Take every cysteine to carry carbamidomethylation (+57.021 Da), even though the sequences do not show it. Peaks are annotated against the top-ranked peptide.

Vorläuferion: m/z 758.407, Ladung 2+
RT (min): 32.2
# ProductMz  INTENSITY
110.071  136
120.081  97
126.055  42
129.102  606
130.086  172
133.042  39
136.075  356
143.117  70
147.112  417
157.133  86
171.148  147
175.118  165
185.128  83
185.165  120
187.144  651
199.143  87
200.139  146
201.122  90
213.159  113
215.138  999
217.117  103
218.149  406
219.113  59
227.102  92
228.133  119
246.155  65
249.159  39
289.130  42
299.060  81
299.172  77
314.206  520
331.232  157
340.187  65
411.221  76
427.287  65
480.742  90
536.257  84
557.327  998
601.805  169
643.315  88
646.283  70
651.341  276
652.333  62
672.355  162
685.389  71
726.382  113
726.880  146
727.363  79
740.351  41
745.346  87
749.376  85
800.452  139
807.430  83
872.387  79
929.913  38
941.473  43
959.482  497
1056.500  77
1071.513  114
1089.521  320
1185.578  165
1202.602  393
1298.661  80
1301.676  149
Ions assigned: no assignments
Match: no reliable match

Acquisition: Digestion of the proteins employed trypsin.